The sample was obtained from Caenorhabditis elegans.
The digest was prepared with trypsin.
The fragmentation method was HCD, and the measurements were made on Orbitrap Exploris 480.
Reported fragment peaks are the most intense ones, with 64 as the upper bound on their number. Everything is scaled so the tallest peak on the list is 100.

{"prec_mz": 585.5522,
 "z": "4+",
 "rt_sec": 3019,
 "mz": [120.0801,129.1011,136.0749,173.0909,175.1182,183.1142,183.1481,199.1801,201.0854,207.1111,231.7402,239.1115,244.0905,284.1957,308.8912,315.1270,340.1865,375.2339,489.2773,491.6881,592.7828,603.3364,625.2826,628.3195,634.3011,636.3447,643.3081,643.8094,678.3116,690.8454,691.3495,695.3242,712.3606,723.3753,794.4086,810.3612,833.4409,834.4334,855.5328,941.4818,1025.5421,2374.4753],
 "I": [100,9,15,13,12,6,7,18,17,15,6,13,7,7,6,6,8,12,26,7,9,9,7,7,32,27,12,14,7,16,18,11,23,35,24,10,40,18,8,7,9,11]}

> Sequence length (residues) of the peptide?
A total of 21 residues.

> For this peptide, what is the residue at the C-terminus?
Residue: arginine (R).

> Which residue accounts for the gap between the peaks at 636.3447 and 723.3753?
It works out to 87.0306, which fits serine (S) (residue mass 87.0320).

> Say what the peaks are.
175.1182 is y1 +R; 375.2339 is y3 +TV; 489.2773 is y4 +N; 636.3447 is y5 +F; 723.3753 is y6 +S; 794.4086 is y7 +A; 941.4818 is y8 +F; 201.0854 is b2 +AE; 628.3195 is b6; 592.7828 is b11 2+; 643.3081 is b12 2+ +T; 634.3011 is b12-H2O 2+; 690.8454 is b13-H2O 2+; 173.0909 is a2; 120.0801 is Imm-F; 136.0749 is Imm-Y; 643.8094 is b12 2+ 13C; 691.3495 is b13-H2O 2+ 13C

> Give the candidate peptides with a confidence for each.
1) AEADKLHANYATLFASFNTVR 99%

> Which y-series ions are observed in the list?
y1, y3, y4, y5, y6, y7 and y8.

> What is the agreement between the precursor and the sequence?
Against the calculated m/z of 585.5499, the error is +3.9 ppm.

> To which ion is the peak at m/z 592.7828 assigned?
The annotation at m/z 592.7828 is b11 2+, which stands for the first 11 residues (AEADKLHANYA), charge 2+.

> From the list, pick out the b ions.
b2, b6, b11 and b12.